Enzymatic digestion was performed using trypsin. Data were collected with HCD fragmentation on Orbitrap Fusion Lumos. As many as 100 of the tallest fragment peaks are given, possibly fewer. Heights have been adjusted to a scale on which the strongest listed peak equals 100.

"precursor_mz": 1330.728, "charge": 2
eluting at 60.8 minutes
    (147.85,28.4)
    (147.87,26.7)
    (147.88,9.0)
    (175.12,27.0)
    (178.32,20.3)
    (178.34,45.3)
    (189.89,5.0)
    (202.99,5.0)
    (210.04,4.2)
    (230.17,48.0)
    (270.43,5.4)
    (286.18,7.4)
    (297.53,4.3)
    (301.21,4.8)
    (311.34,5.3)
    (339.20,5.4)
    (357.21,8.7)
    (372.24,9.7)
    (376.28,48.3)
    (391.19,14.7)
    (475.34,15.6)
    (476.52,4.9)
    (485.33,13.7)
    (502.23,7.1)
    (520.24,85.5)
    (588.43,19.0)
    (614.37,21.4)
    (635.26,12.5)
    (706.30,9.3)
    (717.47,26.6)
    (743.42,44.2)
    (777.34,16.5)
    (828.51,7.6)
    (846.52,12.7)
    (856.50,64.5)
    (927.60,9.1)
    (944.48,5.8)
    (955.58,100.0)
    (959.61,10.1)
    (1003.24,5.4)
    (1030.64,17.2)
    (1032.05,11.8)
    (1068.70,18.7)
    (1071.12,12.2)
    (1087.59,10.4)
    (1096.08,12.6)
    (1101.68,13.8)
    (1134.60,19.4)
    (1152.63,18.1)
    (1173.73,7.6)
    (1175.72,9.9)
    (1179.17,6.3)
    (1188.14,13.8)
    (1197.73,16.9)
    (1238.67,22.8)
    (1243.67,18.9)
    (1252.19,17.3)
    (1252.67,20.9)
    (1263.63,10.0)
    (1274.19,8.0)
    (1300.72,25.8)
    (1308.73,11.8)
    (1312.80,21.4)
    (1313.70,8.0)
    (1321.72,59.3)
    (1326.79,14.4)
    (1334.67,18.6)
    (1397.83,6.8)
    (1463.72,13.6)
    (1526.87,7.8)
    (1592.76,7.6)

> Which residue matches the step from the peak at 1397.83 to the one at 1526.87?
The gap is 129.04, which matches glutamate (E), residue mass 129.04.

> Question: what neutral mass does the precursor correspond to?
A neutral mass of 2659.441 Da follows from (m/z − 1.00728) × 2.

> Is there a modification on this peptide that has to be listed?
Yes, the peptide has a TMT 6/10/11-plex tag on K7 and a TMT 6/10/11-plex tag on K13.

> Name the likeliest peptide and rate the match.
LATALQK(+229.16)LEEAEK(+229.16)AADESER
Match confidence: 0.99
Lower-ranked matches: nothing close

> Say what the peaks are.
y1 175.12; cleaved tag 230.17; b3 286.18; b4-H2O 339.20; b4 357.21; y3 391.19; y4-H2O 502.23; y4 520.24; y5 635.26; y6 706.30; y7 777.34; y14++ 1032.05; b8 1068.70; b16++ 1071.12; y15-NH3++ 1087.59; y15++ 1096.08; y8 1134.60; y16++ 1152.63; b18++ 1179.17; y17++ 1188.14; b9 1197.73; y18++ 1238.67; b19++ 1243.67; y9 1263.63; y19++ 1274.19; precursor-H2O++ 1321.72; b10 1326.79; y10 1334.67; b11 1397.83; y11 1463.72; b12 1526.87; y12 1592.76

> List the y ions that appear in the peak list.
y1, y3, y4, y5, y6, y7, y8, y9, y10, y11, y12, y14, y15, y16, y17, y18 and y19.